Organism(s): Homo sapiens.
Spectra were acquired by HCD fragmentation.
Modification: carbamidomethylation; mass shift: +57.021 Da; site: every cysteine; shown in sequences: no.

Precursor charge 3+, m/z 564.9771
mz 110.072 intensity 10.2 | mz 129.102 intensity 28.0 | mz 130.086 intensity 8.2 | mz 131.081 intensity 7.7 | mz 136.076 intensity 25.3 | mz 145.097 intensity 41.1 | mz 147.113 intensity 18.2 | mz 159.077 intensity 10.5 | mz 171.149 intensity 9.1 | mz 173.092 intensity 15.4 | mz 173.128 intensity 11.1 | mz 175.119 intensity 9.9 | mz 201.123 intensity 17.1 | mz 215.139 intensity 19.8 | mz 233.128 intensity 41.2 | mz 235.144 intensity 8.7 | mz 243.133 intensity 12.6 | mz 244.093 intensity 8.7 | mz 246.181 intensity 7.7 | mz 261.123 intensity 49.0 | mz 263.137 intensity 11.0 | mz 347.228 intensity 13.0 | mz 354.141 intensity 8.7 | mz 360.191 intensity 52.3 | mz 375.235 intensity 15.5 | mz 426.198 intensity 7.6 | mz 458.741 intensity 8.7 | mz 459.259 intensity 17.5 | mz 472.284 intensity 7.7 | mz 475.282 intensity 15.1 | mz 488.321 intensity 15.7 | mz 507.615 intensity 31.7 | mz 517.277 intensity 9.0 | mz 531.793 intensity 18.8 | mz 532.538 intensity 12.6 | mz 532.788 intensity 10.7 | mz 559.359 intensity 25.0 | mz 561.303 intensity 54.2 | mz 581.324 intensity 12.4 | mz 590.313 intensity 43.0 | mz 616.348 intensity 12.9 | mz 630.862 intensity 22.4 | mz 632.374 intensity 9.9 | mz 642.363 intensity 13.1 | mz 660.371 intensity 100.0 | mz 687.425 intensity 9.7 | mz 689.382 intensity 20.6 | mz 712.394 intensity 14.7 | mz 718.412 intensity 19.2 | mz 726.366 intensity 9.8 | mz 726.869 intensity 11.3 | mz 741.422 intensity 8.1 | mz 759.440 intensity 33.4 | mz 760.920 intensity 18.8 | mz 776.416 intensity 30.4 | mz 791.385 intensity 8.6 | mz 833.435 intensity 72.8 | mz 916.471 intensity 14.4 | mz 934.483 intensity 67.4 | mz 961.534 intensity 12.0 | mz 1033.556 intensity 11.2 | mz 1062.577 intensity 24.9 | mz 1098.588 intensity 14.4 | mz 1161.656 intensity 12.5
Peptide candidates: {"KTAPYVVTGSVDQTVK": "99%"}
Formula: C75H125N19O25; Calculated monoisotopic mass: 1691.9094 Da; Intensity explained: 68%; Observed mass: 1691.909 Da; Order not fixed by the main ion series: K1-Y5
Annotation:
660.371  b6
833.435  y8
934.483  y9
561.303  b5
360.191  int(PYV)
261.123  int(PY)
590.313  y5
233.128  int(PY-CO)
145.097  int(TA-CO)
759.440  b7
776.416  y7
129.102  y1-H2O
136.076  Y immonium
689.382  y6
147.113  y1
459.259  b9(2+)
201.123  int(VT)
173.092  int(TA)
475.282  y4
916.471  y9-H2O
642.363  b6-H2O
347.228  y3
1033.556  y10
173.128  int(VT-CO)
263.137  int(YV)
159.077  int(TG)
632.374  a6
517.277  y10(2+)
458.741  y9-H2O(2+)
235.144  int(YV-CO)
244.093  int(DQ)
130.086  y1-NH3
131.081  int(TG-CO)
246.181  y2